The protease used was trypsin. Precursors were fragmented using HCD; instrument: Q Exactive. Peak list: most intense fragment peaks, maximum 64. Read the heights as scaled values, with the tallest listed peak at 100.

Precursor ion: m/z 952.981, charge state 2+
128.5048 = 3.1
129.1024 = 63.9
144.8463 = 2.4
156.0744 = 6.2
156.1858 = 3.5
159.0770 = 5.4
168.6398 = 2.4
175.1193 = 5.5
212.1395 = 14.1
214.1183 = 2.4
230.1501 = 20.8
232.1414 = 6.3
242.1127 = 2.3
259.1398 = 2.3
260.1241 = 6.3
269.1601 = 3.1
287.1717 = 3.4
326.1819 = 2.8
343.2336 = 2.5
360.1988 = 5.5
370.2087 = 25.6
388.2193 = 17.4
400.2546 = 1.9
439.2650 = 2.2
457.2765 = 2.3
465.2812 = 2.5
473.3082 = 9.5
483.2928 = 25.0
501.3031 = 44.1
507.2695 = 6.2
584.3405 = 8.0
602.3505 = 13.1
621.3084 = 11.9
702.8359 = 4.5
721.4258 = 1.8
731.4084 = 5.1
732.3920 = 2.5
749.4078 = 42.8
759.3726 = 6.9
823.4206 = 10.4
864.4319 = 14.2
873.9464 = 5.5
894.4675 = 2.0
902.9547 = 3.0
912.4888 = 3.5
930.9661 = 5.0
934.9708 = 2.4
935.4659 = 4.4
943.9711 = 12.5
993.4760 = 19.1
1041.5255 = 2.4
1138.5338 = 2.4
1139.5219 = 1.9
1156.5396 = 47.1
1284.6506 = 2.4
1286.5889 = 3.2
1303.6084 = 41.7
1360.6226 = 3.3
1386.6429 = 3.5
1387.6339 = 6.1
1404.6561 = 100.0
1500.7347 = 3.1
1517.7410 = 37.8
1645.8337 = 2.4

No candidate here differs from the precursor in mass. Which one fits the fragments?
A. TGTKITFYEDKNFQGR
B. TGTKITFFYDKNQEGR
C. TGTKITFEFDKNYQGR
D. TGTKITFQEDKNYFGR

The peptide is TGTKITFYEDKNFQGR (A).

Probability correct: 0.99
Peak identities: b2 (159.0770), y1 (175.1193), int(TK-18) (212.1395), int(TK) (230.1501), y2 (232.1414), b3-18 (242.1127), b3 (260.1241), int(GTK-18) (269.1601), int(GTK) (287.1717), int(TKI) (343.2336), y3 (360.1988), b4-18 (370.2087), b4 (388.2193), int(GTKI) (400.2546), a5 (473.3082), b5-18 (483.2928), b5 (501.3031), y4 (507.2695), b6-18 (584.3405), b6 (602.3505), y5 (621.3084), y11^2 (702.8359), b7-18 (731.4084), b7-17 (732.3920), y12^2 (759.3726), y13^2 (823.4206), y7 (864.4319), y14^2 (873.9464), b8-18 (894.4675), b8 (912.4888), prec-18^2 (943.9711), y8 (993.4760), b9 (1041.5255), b10-18 (1138.5338), b10-17 (1139.5219), b11 (1284.6506), y10-17 (1286.5889), y10 (1303.6084), y11-18 (1386.6429), y11-17 (1387.6339), y11 (1404.6561), y12 (1517.7410), y13 (1645.8337)